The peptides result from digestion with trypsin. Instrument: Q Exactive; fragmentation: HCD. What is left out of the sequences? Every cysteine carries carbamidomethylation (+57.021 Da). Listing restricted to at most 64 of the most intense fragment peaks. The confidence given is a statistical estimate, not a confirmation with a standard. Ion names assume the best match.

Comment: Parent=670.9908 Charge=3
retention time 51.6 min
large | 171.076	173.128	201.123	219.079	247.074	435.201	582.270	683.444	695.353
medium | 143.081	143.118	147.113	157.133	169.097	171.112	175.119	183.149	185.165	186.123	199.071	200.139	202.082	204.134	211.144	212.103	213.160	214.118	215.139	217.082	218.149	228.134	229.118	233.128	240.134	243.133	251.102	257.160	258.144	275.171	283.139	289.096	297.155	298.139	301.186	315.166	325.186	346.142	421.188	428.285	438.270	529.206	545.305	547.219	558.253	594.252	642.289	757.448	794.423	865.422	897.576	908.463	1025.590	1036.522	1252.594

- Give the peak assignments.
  {"147.11": "y1", "219.08": "a2", "247.07": "b2", "257.16": "y2-H2O", "258.14": "y2-NH3", "275.17": "y2", "297.16": "internal NSI-H2O", "315.17": "internal NSI", "346.14": "b3", "421.19": "internal LFC", "435.20": "y3", "529.21": "b5-H2O", "547.22": "b5", "582.27": "y4", "642.29": "b6-H2O", "695.35": "y5", "794.42": "y6", "908.46": "y7", "1036.52": "y9", "1252.59": "y11"}

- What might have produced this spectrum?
  DMVNSIVDTGANVLFCQK (0.99)

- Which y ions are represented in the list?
  y1, y2, y3, y4, y5, y6, y7, y9 and y11.

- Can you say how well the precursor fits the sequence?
  The theoretical m/z is 670.9923, which gives an error of -2.2 ppm.

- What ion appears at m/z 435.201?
  m/z 435.201 is labelled y3, which refers to the last 3 residues (CQK), charge 1+.